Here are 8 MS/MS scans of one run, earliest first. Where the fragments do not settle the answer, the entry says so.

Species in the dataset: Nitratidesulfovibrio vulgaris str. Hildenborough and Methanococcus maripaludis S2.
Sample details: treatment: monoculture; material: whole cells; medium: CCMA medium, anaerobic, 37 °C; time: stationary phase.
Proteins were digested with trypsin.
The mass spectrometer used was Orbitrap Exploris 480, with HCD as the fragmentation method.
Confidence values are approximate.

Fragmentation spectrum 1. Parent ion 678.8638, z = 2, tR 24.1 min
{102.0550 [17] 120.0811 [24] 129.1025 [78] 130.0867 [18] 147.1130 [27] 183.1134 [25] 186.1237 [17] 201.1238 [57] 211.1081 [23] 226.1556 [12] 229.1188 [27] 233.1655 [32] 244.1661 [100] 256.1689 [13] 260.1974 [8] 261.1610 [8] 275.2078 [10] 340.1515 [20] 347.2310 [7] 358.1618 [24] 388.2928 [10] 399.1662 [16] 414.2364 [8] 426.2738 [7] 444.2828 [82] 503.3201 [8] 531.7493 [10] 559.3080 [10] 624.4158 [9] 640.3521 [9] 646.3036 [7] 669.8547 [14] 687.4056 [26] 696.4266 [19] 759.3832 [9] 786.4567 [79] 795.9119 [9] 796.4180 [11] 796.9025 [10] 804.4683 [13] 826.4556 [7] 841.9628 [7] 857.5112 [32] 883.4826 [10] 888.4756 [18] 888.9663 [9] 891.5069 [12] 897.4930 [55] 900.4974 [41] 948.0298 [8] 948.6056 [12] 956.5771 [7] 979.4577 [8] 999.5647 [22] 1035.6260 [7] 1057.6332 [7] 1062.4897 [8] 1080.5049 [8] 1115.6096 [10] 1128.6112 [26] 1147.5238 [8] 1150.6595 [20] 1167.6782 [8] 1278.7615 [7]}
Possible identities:
- EVEVNPWDIKK	confident, 99%
Molecular formula: C62H97N15O19
Precursor mass error: +3.3 ppm
Bonds covered: 8 of 10
Organism: Methanococcus maripaludis
Fragment matches:
- y6, 786.4567
- y1-H2O, 129.1025
- a2, 201.1238
- y7, 900.4974
- y1, 147.1130
- b2, 229.1188
- y9, 1128.6112
- b3, 358.1618
- b2-H2O, 211.1081
- y8, 999.5647
- b3-H2O, 340.1515
- y1-NH3, 130.0867
- a1, 102.0550
- int PWD, 399.1662
- parent-H2O 2+, 669.8547
- y2, 275.2078
- y3, 388.2928
- y4, 503.3201
Likely also present: AALVLRGPGLSDKITDADPK (3+), giving y2 244.1661, y6 646.3036, b10 948.6056, b12 1150.6595, b13 1278.7615

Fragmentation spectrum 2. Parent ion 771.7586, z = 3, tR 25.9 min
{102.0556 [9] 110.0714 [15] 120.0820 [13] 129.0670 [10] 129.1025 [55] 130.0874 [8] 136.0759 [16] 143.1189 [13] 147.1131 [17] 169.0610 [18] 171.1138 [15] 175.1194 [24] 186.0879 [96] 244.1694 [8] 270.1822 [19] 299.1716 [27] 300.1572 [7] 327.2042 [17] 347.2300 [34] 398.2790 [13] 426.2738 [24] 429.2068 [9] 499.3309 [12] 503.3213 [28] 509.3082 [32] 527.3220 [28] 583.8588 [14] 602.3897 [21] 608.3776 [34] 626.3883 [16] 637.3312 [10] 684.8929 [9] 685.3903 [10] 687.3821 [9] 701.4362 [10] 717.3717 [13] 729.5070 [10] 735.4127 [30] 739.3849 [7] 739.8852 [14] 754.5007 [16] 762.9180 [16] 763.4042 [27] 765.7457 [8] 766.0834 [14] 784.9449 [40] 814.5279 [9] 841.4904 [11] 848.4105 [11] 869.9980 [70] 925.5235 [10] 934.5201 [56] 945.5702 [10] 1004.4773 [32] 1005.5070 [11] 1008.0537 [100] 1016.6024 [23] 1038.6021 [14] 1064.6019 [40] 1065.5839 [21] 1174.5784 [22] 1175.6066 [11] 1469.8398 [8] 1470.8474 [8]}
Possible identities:
- GQIFEGIVTSDKGHDTIVIKR	confident, 99%
Molecular formula: C102H169N29O32
Precursor mass error: +2.2 ppm
Bonds covered: 12 of 20
Organism: Methanococcus maripaludis
Fragment matches:
- y18 2+, 1008.0537
- b2, 186.0879
- y16 2+, 869.9980
- y17 2+, 934.5201
- y14 2+, 784.9449
- y19 2+, 1064.6019
- y13 2+, 735.4127
- b3, 299.1716
- y1, 175.1194
- b2-NH3, 169.0610
- Imm-H, 110.0714
- y10 2+, 583.8588
- y9, 1038.6021
- parent-NH3 3+, 766.0834
- Imm-F, 120.0820
- y15 2+, 841.4904
- y6, 729.5070
- y17-H2O 2+, 925.5235
- y12 2+ M+1, 685.3903
- b4-NH3, 429.2068
- y12 2+, 684.8929
- Imm-E, 102.0556
- parent-H2O 3+, 765.7457
- int EGI, 300.1572
Likely also present: VAVVGIGVMGYNHAR (2+), giving b2 171.1138, b3 270.1822, b5 426.2738, y9 1004.4773, y11 1174.5784

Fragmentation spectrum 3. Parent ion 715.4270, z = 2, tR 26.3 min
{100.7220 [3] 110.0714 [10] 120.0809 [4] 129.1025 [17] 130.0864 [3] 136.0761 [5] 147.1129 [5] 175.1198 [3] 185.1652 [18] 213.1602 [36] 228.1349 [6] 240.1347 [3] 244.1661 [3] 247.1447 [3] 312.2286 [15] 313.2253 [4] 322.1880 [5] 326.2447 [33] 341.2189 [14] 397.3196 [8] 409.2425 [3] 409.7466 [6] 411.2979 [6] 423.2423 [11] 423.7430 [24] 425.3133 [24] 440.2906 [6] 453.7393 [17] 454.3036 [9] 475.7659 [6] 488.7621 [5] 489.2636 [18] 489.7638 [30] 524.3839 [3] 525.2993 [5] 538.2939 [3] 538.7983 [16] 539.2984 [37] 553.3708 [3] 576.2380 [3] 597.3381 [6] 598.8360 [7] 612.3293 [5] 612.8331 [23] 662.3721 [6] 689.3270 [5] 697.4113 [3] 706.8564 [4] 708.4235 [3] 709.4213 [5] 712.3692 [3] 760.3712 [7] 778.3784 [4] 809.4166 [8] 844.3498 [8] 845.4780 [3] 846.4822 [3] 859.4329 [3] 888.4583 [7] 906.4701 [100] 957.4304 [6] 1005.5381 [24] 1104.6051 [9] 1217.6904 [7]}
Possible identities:
- LVLVVPPDHELAK	confident, 99%
Molecular formula: C67H112N16O18
Precursor mass error: +3.8 ppm
Bonds covered: 8 of 12
Organism: Methanococcus maripaludis
Fragment matches:
- y8, 906.4701
- b2, 213.1602
- b3, 326.2447
- b4, 425.3133
- y9, 1005.5381
- a2, 185.1652
- y1-H2O, 129.1025
- y8 2+, 453.7393
- int VLV, 312.2286
- Imm-H, 110.0714
- y10, 1104.6051
- a4, 397.3196
- y7, 809.4166
- y8-H2O, 888.4583
- y11, 1217.6904
- int VLVV, 411.2979
- y5, 597.3381
- y1, 147.1129
- int PPDHEL, 689.3270
- y3-H2O, 313.2253
- b5, 524.3839
- y6, 712.3692
- y1-NH3, 130.0864

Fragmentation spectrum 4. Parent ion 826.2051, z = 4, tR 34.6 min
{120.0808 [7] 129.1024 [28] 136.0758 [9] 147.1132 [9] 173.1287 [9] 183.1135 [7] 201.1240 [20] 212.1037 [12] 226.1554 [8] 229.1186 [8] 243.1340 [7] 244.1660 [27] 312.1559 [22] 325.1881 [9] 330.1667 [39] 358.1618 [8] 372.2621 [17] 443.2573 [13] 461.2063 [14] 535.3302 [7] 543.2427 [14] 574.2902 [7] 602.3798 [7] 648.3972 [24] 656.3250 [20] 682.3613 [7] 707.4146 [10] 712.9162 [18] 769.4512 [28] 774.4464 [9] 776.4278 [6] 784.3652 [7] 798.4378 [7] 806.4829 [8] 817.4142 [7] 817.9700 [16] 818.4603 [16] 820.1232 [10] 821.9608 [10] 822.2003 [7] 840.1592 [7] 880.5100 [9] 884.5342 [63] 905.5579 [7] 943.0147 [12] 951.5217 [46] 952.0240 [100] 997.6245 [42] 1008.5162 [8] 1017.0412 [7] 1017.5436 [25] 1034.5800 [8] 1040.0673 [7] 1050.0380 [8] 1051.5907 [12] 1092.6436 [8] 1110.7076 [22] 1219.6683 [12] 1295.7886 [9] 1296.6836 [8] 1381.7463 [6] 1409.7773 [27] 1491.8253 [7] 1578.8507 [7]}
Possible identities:
- ISSHEMVPTHEIIPREEIPLLLEKYSIK	tentative, 60%
Fragment matches:
- y1-H2O, 129.1024
- b2, 201.1240
- parent-NH3 4+, 821.9608
- Imm-Y, 136.0758
- y1, 147.1132
- y7, 880.5100
- a2, 173.1287
- b18 2+, 1050.0380
- y26 3+, 1034.5800
- b2-H2O, 183.1135
- y21 3+, 840.1592
- b7, 784.3652
- y10 2+, 602.3798
Likely also present: DLEGQLLGGSGLRIPK (2+), giving b2 229.1186, y2 244.1660, b3 358.1618, b5 543.2427, b6 656.3250, y9 884.5342, y10 997.6245, y11 1110.7076, y13 1295.7886, b14 1409.7773

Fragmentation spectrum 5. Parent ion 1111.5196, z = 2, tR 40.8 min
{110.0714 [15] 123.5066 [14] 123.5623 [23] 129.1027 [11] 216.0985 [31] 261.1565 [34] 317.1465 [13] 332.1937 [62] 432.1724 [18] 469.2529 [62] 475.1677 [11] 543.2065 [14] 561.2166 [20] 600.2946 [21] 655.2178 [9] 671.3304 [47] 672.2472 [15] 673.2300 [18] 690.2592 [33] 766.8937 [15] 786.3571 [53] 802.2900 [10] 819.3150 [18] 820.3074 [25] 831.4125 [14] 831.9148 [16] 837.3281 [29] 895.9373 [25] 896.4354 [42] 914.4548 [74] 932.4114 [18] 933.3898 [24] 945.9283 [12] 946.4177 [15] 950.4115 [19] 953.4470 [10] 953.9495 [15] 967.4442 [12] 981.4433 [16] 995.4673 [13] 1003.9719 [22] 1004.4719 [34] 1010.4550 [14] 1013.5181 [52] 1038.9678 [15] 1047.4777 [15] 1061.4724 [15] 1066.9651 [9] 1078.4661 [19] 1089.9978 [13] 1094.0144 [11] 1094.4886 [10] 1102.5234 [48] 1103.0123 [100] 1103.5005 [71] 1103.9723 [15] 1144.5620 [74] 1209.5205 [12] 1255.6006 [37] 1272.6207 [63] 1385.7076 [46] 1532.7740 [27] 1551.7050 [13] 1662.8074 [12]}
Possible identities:
- TNTDEEFLQMVKDAMHAGGK	confident, 99%
Molecular formula: C93H148N26O33S2
Precursor mass error: +4.6 ppm
Bonds covered: 16 of 19
Organism: Methanococcus maripaludis
Fragment matches:
- parent-NH3 2+, 1103.0123
- y9, 914.4548
- y11, 1144.5620
- y12, 1272.6207
- y5, 469.2529
- y4, 332.1937
- y8, 786.3571
- y10, 1013.5181
- y7, 671.3304
- y13, 1385.7076
- y9-H2O, 896.4354
- y12-NH3, 1255.6006
- y18 2+ M+1, 1004.4719
- y3, 261.1565
- b6, 690.2592
- b2, 216.0985
- b7, 837.3281
- y14, 1532.7740
- y16 2+, 895.9373
- b7-NH3, 820.3074
- b8-NH3, 933.3898
- y18 2+, 1003.9719
- y6, 600.2946
- b5, 561.2166
- b8, 950.4115
- b9, 1078.4661
- b4, 432.1724
- b6-NH3, 673.2300
- b7-H2O, 819.3150
- y15 2+ M+1, 831.9148
- b17 2+, 981.4433
- Imm-H, 110.0714
- y17 2+ M+1, 953.9495
- b6-H2O, 672.2472
- y14 2+, 766.8937
- b5-H2O, 543.2065
- y15 2+, 831.4125
- b3, 317.1465
- y18-NH3 2+, 995.4673
- b13, 1551.7050
- b16 2+, 945.9283
- b10, 1209.5205
- int TDEE, 475.1677
- y1-H2O, 129.1027
- y17 2+, 953.4470

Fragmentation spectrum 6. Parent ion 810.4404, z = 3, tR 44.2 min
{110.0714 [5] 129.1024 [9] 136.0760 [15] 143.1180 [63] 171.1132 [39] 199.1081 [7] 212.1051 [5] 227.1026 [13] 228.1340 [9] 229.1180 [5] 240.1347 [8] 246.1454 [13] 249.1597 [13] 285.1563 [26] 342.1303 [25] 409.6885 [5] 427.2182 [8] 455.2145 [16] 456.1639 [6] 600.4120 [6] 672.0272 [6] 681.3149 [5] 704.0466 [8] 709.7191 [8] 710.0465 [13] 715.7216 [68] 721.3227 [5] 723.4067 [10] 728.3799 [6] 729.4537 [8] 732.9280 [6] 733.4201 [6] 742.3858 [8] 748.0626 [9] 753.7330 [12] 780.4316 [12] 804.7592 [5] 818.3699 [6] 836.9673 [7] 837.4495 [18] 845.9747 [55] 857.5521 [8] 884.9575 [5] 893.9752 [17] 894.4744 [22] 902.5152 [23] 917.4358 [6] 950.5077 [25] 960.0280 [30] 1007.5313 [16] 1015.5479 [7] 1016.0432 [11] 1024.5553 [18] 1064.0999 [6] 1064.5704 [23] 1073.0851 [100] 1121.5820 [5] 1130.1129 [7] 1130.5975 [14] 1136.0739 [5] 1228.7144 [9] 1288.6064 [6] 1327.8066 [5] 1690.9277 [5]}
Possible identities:
- GLNPEDLPEHVEELKEKILNL	confident, 99%
Molecular formula: C108H177N27O36
Precursor mass error: +5.9 ppm
Bonds covered: 13 of 20
Organism: Methanococcus maripaludis
Fragment matches:
- y18 2+, 1073.0851
- y18 3+, 715.7216
- a2, 143.1180
- y14 2+, 845.9747
- b2, 171.1132
- y16 2+, 960.0280
- b3, 285.1563
- int PED, 342.1303
- y18-NH3 2+, 1064.5704
- y15 2+, 902.5152
- y14-NH3 2+, 837.4495
- y17 2+, 1024.5553
- int PEDL, 455.2145
- int PE, 227.1026
- y2, 246.1454
- y19 3+, 753.7330
- y17-NH3 2+, 1016.0432
- y2-H2O, 228.1340
- y10, 1228.7144
- y7, 857.5521
- y6, 729.4537
- y17-H2O 2+, 1015.5479
- int PE-CO, 199.1081
- y19 2+, 1130.1129
- y14-H2O 2+, 836.9673
- y12 2+, 732.9280
- y5, 600.4120
- int PEDLPE, 681.3149
- y11, 1327.8066
- int NP, 212.1051
- y14, 1690.9277
- Imm-H, 110.0714
- parent-NH3 3+, 804.7592
- b13-H2O 2+, 721.3227
- y2-NH3, 229.1180
- y19-NH3 2+, 1121.5820

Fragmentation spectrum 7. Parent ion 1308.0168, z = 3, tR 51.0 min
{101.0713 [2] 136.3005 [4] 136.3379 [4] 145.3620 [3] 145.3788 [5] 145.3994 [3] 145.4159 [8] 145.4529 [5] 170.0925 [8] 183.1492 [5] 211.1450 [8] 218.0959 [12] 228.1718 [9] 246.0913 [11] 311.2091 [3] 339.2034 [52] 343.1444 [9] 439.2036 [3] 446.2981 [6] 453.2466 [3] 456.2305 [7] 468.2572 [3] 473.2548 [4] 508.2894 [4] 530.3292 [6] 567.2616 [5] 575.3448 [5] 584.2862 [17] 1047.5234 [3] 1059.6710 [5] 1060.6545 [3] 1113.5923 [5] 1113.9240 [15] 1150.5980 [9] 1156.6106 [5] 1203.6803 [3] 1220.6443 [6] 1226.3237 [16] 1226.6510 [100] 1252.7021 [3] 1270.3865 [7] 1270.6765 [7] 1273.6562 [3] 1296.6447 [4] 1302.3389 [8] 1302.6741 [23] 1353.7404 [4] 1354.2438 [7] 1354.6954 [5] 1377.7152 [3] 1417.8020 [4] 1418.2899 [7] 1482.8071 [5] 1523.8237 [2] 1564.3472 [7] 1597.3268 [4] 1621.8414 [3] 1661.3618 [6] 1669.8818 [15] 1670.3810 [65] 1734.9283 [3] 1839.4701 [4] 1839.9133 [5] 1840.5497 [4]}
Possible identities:
- NMPLQPDYEKSDVISILNELVGEYDRSKIESLVK	fairly confident, 90%
Molecular formula: C173H281N43O58S
Precursor mass error: +5.2 ppm
Bonds covered: 12 of 33
Organism: Methanococcus maripaludis
Fragment matches:
- int PLQ, 339.2034
- parent-NH3 3+ M+1, 1302.6741
- b5, 584.2862
- y32 3+, 1226.3237
- y29 2+, 1669.8818
- a2, 218.0959
- b2, 246.0913
- b3, 343.1444
- y2-H2O, 228.1718
- b20 2+, 1150.5980
- parent-NH3 3+, 1302.3389
- b4, 456.2305
- y24 2+ M+1, 1354.2438
- y4, 446.2981
- y9 2+, 530.3292
- y29-NH3 2+, 1661.3618
- y5, 575.3448
- y9, 1059.6710
- b5-NH3, 567.2616
- y24 2+, 1353.7404
- y25 2+, 1417.8020
- b4-NH3, 439.2036
- y22 2+, 1252.7021
- y13, 1523.8237
- Imm-Q, 101.0713

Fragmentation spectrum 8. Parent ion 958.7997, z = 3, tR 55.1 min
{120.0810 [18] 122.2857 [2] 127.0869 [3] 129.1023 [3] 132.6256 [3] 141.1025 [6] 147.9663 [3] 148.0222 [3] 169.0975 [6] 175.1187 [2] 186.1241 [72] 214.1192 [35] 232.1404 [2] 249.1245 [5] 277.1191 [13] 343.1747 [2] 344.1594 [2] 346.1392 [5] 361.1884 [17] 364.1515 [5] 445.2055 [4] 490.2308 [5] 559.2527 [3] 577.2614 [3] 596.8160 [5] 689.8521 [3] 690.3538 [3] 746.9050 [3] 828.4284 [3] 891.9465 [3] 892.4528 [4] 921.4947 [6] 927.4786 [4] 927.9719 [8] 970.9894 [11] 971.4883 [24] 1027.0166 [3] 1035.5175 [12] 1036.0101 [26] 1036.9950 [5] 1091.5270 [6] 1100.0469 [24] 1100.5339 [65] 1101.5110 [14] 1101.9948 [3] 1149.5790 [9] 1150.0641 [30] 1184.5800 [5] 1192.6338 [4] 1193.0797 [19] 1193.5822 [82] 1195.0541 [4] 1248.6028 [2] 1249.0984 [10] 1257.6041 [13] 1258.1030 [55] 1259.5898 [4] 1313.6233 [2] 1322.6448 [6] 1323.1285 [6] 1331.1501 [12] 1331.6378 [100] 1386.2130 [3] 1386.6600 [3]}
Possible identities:
- NVFESVEESAQYIADRDYNWLIGR	confident, 99%
Molecular formula: C128H188N34O42
Precursor mass error: +5.3 ppm
Bonds covered: 14 of 23
Organism: Methanococcus maripaludis
Fragment matches:
- a2, 186.1241
- b2, 214.1192
- y17 2+ M+1, 1036.0101
- y16 2+ M+1, 971.4883
- y18 2+, 1100.0469
- y20 2+, 1193.0797
- Imm-F, 120.0810
- b3, 361.1884
- y21 2+, 1257.6041
- y22 2+, 1331.1501
- y17 2+, 1035.5175
- y16 2+, 970.9894
- y21-NH3 2+, 1249.0984
- y19 2+, 1149.5790
- y15 2+ M+1, 927.9719
- y18-NH3 2+, 1091.5270
- y22-NH3 2+, 1322.6448
- y7, 921.4947
- y9 2+, 596.8160
- int FES, 364.1515
- y20-NH3 2+, 1184.5800
- int FES-H2O, 346.1392
- b4, 490.2308
- y15 2+, 927.4786
- y14 2+ M+1, 892.4528
- y9, 1192.6338
- b5-H2O, 559.2527
- y14 2+, 891.9465
- y11 2+ M+1, 690.3538
- y11 2+, 689.8521
- b5, 577.2614
- y1, 175.1187
- b3-NH3, 344.1594
- y21-H2O 2+, 1248.6028
- b3-H2O, 343.1747
- y2, 232.1404
- b22-NH3 2+, 1313.6233